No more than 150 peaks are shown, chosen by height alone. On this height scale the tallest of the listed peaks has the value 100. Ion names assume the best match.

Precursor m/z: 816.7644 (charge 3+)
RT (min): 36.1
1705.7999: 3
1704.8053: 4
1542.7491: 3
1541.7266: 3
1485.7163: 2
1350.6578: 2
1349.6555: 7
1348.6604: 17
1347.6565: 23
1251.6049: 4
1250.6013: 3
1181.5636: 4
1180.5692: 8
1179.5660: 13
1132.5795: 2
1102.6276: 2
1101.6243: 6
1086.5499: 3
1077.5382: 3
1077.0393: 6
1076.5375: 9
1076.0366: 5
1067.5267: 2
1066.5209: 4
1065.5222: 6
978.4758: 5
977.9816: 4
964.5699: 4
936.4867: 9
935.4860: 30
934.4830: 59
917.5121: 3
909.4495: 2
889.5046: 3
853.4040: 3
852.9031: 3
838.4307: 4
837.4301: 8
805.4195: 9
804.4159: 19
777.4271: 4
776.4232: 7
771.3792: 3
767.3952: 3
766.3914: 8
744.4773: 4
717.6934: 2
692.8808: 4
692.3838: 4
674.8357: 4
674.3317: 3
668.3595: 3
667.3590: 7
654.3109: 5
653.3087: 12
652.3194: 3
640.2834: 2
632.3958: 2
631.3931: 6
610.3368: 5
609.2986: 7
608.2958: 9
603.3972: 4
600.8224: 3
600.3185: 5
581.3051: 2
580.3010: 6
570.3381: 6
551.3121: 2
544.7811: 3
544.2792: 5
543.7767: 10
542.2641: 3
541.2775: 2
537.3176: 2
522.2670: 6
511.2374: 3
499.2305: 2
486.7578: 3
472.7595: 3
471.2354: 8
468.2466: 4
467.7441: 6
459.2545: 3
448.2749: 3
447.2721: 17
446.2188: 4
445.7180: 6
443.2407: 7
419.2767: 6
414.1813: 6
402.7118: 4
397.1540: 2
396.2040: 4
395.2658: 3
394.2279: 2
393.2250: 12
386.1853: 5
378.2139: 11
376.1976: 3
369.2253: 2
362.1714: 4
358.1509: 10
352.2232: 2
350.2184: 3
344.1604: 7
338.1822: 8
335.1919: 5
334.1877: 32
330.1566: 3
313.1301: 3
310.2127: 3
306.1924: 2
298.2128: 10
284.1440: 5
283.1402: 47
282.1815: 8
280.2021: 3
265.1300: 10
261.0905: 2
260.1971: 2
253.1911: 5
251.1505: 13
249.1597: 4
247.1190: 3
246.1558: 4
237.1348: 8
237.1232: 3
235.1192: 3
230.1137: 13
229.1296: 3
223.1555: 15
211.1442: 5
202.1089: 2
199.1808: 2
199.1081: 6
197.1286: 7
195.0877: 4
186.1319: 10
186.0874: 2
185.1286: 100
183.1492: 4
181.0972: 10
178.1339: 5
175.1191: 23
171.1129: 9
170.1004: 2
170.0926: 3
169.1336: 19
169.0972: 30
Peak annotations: y1 +R at 175.12; y2 +A at 246.16; y3 +F at 393.23; y4 +E at 522.27; y5 +M at 653.31; y6 +I at 766.39; y7 +A at 837.43; y8 +P at 934.48; y8++ at 467.74; y9 +M at 1065.52; y10 +N at 1179.57; y11 +A at 1250.60; y12 +P at 1347.66; y12++ at 674.33; y14 +GH at 1541.73; y14++ at 771.38; y15 +Y at 1704.81; y15++ at 852.90; y16++ +I at 909.45; y17++ +H at 977.98; y19++ +PV at 1076.04; y19+++ at 717.69; y20++ +L at 1132.58; b2 +AI at 185.13; b3 +L at 298.21; b4 +P at 395.27; b6 +VH at 631.39; b7 +I at 744.48; b9 +YG at 964.57; b10 +H at 1101.62; b10++ at 551.31; b13++ +PAN at 692.38; y2-NH3 at 229.13; y3-NH3 at 376.20; b3-H2O at 280.20; a6 at 603.40; int(PA) at 169.10; int(PV-CO) at 169.13; int(LP-CO) at 183.15; int(AN) at 186.09; int(GH) at 195.09; int(PV) at 197.13; int(LP) at 211.14; int(HI-CO) at 223.16; int(HP) at 235.12; int(VH) at 237.13; int(HI) at 251.15; int(ME) at 261.09; int(PAI) at 282.18; int(PAN) at 283.14; int(LPV) at 310.21; int(PVH) at 334.19; int(VHI) at 350.22; int(YGH) at 358.15; int(PANM) at 414.18; int(LPVH) at 447.27; int(HIYG) at 471.24; int(PANMP) at 511.24; int(PAIME) at 542.26; int(PVHIY) at 610.34; int(PVHIYG) at 667.36; int(PA) 13C at 170.10; b2 13C at 186.13; int(PAN) 13C at 284.14; int(PVH) 13C at 335.19; y3 13C at 394.23; int(LPVH) 13C at 448.27; y8++ 13C at 468.25; b6 13C at 632.40; y5 13C at 654.31; int(PVHIYG) 13C at 668.36; y12++ 13C at 674.84; b13++ 13C at 692.88; y6 13C at 767.40; y7 13C at 838.43; y15++ 13C at 853.40; y8 13C at 935.49; y8 13C2 at 936.49; y17++ 13C at 978.48; y9 13C at 1066.52; y9 13C2 at 1067.53; y19++ 13C at 1076.54; y19++ 13C2 at 1077.04; y19++ 13C3 at 1077.54; b10 13C at 1102.63; y10 13C at 1180.57; y10 13C2 at 1181.56; y11 13C at 1251.60; y12 13C at 1348.66; y12 13C2 at 1349.66; y12 13C3 at 1350.66; y15 13C at 1705.80
Candidate: AILPVHIYGHPANMPAIMEFAR (0.99)
Theoretical neutral mass: 2447.2606 Da | Mass error: +4.4 ppm | Share of listed intensity explained: 74% | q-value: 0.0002 | Neutral mass: 2447.271 Da

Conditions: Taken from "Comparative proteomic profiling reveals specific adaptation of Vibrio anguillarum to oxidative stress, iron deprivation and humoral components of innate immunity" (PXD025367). The sample originates from Vibrio anguillarum. Proteins were cut into peptides with trypsin. Instrument: Q Exactive (fragmentation by HCD).